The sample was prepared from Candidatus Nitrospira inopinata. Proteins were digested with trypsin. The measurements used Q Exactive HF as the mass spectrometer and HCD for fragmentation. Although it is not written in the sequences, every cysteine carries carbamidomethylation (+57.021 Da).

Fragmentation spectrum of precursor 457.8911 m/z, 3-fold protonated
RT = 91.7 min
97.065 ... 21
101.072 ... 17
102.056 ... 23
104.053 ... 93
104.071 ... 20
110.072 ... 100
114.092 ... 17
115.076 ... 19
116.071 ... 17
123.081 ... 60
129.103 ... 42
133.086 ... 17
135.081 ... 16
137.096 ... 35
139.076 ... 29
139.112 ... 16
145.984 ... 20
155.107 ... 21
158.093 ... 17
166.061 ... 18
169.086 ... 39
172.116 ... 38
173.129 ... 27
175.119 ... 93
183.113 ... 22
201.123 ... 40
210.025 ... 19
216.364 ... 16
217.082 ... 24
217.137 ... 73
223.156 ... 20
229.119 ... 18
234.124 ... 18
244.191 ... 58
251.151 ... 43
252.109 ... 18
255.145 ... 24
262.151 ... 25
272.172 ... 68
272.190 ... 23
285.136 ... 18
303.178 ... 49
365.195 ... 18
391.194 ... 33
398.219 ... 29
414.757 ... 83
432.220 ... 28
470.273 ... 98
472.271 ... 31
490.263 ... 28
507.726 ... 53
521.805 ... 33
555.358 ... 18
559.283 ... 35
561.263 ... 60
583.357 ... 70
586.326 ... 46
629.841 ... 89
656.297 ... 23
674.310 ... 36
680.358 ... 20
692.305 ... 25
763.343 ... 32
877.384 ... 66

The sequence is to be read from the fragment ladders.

The precursor ion at m/z 457.8911 carries charge 3+, so its neutral mass is 1370.651 Da.

The y ladder begins at 19.018 (water plus a proton) and is read from the C-terminus:
y1 175.119: +156.101 = R
y2 303.178: +128.059 = Q
y3 432.220: +129.042 = E
y4 561.263: +129.043 = E
y5 692.305: +131.042 = M
y6 763.343: +71.038 = A
y7 877.384: +114.041 = N
Delta (MH+ - last y): 494.27 = unidentified residues

These singly charged ions give only part of the sequence: [gap 494.27]NAMEEQR.

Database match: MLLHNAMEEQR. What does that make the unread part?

- MLLH: calculated 494.268, observed 494.27
Whole peptide: calculated 1370.643 Da, measured 1370.651.

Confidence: 0.99
Fragment annotation: 101.072 immonium Q; 102.056 immonium E; 104.053 immonium M; 110.072 immonium H; 158.093 y1-NH3; 175.119 y1; 217.137 a2; 303.178 y2; 365.195 int. LHN; 432.220 y3; 507.726 y8++; 561.263 y4; 680.358 b6; 692.305 y5; 763.343 y6; 877.384 y7